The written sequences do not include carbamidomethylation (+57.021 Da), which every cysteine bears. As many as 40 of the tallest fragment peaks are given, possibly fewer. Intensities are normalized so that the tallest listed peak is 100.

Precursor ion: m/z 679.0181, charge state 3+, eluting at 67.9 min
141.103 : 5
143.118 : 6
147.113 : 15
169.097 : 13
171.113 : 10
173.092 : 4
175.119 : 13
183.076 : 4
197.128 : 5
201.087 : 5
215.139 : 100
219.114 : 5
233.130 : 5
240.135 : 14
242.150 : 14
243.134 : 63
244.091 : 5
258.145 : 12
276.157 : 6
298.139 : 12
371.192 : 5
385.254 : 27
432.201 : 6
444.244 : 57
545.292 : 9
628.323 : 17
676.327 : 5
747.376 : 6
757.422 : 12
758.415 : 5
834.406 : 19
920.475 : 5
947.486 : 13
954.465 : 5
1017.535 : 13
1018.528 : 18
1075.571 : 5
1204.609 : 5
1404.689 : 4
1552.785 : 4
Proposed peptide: IEAGLFAEEKLSAMTPAEK [confident, 99%]
Elemental formula: C90H147N21O30S | Calculated monoisotopic mass: 2034.0343 Da | Error: -0.9 ppm | Explained intensity: 73% | Bond coverage: 13 of 18 | Stretches of unproven order: I1-E2, A3-G4, L5-F6, A7-E8, P16-A17
Peak assignments: int. PA-CO at 141.103, int. GL-CO at 143.118, y(1) at 147.113, int. PA at 169.097, int. GL at 171.113, int. EA-CO at 173.092, int. EA-H2O at 183.076, int. EA at 201.087, a(2) at 215.139, int. FA at 219.114, int. AGL at 242.150, b(2) at 243.134, y(2)-H2O at 258.145, y(2) at 276.157, int. PAE at 298.139, b(4) at 371.192, y(4) at 444.244, y(5) at 545.292, y(6) at 676.327, y(7) at 747.376, y(8) at 834.406, y(9) at 947.486, y(10) at 1075.571, y(11) at 1204.609, y(13) at 1404.689

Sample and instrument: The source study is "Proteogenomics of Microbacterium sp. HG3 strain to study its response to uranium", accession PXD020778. Material from Microbacterium sp. was analysed. Recorded for this sample: strain: HG3. Proteins were proteolysed with trypsin. Spectrometer: Q Exactive HF.